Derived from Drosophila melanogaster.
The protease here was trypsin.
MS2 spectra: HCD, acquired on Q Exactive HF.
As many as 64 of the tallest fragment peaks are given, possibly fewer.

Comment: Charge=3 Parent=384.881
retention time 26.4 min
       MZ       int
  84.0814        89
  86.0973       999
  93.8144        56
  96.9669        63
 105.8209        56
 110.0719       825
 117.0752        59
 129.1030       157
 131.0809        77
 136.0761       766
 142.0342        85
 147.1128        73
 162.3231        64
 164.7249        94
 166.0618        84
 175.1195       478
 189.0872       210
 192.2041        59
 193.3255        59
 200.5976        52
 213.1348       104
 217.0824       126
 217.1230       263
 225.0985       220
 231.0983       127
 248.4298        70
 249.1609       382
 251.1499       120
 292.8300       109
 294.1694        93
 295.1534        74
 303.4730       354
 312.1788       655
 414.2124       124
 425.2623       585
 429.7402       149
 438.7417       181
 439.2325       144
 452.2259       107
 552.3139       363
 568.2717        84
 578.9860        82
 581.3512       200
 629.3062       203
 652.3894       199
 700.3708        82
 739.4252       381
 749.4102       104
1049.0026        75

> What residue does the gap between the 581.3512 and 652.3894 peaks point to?
The spacing of 71.0382 matches alanine (A), whose residue mass is 71.0371.

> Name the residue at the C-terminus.
Arginine, written R.

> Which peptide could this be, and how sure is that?
YIHSAGVIHR (prob. 99%)

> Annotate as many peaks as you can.
86.0973 (imm. L/I); 110.0719 (imm. H); 136.0761 (imm. Y); 175.1195 (y1); 213.1348 (y3^2); 225.0985 (int HS); 249.1609 (a2); 251.1499 (int IH); 292.8300 (y8^3); 294.1694 (y2-18); 295.1534 (y2-17); 312.1788 (y2); 414.2124 (b3); 425.2623 (y3); 429.7402 (y8-18^2); 438.7417 (y8^2); 581.3512 (y5); 629.3062 (b6); 652.3894 (y6); 739.4252 (y7)